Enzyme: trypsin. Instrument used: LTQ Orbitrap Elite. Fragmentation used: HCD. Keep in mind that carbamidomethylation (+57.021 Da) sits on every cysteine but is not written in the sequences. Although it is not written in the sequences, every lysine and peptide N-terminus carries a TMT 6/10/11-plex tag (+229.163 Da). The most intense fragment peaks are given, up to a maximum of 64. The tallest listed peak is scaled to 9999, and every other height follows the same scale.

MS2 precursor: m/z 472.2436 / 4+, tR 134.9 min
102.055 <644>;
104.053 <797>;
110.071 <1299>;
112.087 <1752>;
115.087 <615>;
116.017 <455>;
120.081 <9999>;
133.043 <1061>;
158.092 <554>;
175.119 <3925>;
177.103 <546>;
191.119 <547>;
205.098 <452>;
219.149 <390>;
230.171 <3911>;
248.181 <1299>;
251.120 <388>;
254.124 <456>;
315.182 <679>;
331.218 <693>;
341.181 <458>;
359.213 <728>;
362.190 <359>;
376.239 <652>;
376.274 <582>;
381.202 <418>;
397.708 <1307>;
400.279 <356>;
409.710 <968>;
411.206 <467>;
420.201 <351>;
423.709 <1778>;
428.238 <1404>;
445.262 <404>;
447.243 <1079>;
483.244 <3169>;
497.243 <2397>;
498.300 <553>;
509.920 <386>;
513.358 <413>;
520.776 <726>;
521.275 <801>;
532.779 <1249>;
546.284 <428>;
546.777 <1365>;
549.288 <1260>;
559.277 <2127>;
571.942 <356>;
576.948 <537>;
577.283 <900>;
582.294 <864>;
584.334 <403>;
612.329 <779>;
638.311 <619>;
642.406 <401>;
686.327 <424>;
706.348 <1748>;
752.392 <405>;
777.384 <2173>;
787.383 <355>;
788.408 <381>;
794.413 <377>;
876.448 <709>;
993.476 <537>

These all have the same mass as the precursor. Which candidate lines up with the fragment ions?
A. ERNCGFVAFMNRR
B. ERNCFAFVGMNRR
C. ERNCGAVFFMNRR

The peptide is ERNCGFVAFMNRR (A).

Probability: 99%
Annotation: 102.055 imm. E; 104.053 imm. M; 112.087 imm. R-NH3; 120.081 imm. F; 133.043 imm. C(cam); 158.092 y1-NH3; 175.119 y1; 177.103 internal GF-CO; 205.098 internal GF; 230.171 tag ion; 315.182 b3(2+); 331.218 y2; 359.213 b1; 362.190 y5(2+); 397.708 y6(2+); 423.709 b5(2+); 428.238 y3-NH3; 445.262 y3; 447.243 y7(2+); 497.243 b6(2+); 509.920 y12(3+); 520.776 y8(2+); 521.275 y8(2+)+i; 546.777 b7(2+); 549.288 y9(2+); 559.277 y4-NH3; 582.294 b8(2+); 612.329 b3-NH3; 686.327 y11(2+); 706.348 y5-NH3; 777.384 y6-NH3; 794.413 y6; 876.448 y7-NH3; 993.476 b6